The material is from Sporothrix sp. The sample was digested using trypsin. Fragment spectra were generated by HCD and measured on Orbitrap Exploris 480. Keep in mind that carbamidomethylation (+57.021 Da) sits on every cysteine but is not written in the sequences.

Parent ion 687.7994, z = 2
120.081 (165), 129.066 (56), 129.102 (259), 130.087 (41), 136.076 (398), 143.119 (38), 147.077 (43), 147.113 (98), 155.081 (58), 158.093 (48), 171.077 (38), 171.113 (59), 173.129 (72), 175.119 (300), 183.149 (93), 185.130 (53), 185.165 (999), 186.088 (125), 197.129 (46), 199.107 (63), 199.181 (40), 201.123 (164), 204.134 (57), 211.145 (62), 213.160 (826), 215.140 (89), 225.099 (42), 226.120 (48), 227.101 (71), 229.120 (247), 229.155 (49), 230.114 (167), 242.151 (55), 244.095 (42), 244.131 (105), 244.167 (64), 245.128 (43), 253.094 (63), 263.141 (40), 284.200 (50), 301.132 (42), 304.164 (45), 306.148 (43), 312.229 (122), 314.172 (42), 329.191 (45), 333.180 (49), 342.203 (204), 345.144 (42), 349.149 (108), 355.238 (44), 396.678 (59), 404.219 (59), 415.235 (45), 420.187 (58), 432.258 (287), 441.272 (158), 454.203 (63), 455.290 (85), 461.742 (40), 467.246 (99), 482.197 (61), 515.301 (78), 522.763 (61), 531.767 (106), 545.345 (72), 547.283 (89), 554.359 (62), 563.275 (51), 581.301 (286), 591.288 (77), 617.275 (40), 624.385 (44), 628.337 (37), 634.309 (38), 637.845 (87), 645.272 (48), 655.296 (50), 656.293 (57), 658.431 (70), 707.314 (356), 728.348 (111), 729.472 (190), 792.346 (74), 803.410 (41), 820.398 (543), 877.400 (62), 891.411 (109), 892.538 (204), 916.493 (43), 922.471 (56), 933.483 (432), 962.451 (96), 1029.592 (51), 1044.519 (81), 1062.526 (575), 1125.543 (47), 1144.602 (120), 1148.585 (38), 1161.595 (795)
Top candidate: not identified
Neutral mass: 1373.584 Da